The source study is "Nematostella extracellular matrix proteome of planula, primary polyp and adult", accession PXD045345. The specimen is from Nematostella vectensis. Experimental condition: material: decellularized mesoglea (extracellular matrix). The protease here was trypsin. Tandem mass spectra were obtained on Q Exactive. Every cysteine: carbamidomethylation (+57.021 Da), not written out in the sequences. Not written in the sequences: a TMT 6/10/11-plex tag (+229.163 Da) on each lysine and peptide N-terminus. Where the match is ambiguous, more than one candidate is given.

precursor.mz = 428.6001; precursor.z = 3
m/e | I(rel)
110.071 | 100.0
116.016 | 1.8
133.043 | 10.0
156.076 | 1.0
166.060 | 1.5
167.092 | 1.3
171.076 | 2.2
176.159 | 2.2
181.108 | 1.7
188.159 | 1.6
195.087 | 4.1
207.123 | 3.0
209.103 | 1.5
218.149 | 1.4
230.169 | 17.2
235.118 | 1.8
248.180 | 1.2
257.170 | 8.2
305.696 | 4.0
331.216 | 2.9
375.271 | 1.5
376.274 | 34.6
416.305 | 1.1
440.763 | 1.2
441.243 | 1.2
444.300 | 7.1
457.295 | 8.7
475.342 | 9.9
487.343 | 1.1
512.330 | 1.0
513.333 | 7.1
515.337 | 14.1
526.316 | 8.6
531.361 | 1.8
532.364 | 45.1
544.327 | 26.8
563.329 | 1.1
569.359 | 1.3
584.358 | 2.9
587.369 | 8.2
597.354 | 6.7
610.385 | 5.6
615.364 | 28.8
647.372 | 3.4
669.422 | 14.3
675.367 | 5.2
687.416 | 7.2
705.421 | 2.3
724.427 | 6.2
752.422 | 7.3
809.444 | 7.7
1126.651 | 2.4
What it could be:
#1 NLSAHGVK: confident
PTMs: only the fixed ones; Formula: C51[13C]8H100N14[15N]2O15; Mass error: +1.7 ppm; Share of listed intensity explained: 78%; Protein: TOG domain-containing protein (NEMVEDRAFT_v1g168356, A7SAH1); Location: 145-152; Neutral mass: 1282.778 Da; Stretches of unproven order: N1-L2
Explained peaks:
110.07 → immonium H
167.09 → HG-CO internal
181.11 → AH-CO internal
195.09 → HG internal
209.10 → AH internal
230.17 → tag ion
376.27 → y(1)
457.30 → b(2)
475.34 → y(2)
515.34 → y(3)-NH3
526.32 → b(3)-H2O
532.36 → y(3)
544.33 → b(3)
587.37 → a(4)
597.35 → b(4)-H2O
615.36 → b(4)
669.42 → y(4)
724.43 → a(5)
752.42 → b(5)
809.44 → b(6)